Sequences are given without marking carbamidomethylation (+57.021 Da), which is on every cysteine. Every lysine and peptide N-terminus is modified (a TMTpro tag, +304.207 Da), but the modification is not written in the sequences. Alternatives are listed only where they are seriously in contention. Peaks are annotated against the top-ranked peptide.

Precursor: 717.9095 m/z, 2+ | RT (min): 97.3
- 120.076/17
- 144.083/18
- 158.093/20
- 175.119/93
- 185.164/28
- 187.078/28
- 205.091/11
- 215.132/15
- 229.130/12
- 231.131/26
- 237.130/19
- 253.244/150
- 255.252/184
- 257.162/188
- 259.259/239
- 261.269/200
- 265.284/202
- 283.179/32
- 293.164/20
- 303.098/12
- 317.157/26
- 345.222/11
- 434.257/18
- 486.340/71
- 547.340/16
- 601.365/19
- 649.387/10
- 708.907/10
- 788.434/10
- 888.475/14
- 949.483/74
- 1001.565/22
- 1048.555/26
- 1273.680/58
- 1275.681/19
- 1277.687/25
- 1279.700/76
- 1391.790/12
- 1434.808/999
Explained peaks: 158.093 y1-NH3, 175.119 y1, 257.162 y2-NH3, 434.257 b1, 486.340 y4, 547.340 b2, 601.365 y5, 708.907 precursor-H2O^2, 888.475 y8, 949.483 b6, 1001.565 y9, 1048.555 b7, 1434.808 precursor
Peptide call: ELTGEDVLVR
Probability: 0.99
Other contenders: none close
Modifications: only the fixed ones
Formula: C56[13C]7H108N14[15N]2O21
Theoretical neutral mass: 1433.8050 Da
Precursor error: -0.4 ppm
Bond coverage: 6 of 9
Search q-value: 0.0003

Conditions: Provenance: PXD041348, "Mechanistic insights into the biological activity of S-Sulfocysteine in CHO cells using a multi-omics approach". The sample is from Cricetulus griseus. Protease: trypsin. MS/MS acquired on timsTOF Pro.